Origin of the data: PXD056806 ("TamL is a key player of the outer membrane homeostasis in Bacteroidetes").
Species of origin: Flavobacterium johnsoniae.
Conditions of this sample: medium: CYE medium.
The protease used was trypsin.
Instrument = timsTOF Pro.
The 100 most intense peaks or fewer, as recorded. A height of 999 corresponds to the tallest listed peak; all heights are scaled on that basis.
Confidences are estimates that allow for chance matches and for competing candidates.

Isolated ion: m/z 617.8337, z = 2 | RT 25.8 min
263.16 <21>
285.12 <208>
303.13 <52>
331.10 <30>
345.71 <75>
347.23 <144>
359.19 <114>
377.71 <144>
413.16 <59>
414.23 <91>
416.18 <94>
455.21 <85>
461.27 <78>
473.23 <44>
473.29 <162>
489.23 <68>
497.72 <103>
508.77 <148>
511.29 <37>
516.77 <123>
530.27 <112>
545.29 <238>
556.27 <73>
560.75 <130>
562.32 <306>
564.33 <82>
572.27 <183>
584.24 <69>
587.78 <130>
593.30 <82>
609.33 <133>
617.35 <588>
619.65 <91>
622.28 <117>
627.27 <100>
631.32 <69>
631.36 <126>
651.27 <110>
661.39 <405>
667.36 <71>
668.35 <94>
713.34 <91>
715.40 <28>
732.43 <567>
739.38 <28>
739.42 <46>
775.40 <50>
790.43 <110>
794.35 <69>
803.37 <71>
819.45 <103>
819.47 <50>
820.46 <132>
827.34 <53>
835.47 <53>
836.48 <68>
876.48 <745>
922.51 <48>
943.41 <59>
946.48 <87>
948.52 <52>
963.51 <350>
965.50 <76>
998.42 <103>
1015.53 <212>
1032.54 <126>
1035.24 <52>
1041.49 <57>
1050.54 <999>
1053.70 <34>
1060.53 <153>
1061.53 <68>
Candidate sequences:
1. ALSSGSAVTNISK	99%
Mods: none | Calculated monoisotopic mass: 1233.6565 Da | Matched intensity: 46% | Source protein: Molybdopterin dehydrogenase, FAD-binding (Fjoh_4201, A5FC65) | Residues whose order the peaks leave open: A1-L2, I11-K13
What each peak is: 347.23 -> y3, 359.19 -> b4, 461.27 -> y4, 516.77 -> y11-18^2, 545.29 -> y5-17, 556.27 -> b7-18, 562.32 -> y5, 609.33 -> p-17^2, 661.39 -> y6, 715.40 -> y7-17, 732.43 -> y7, 819.47 -> y8, 876.48 -> y9, 946.48 -> y10-17, 963.51 -> y10, 1032.54 -> y11-18, 1050.54 -> y11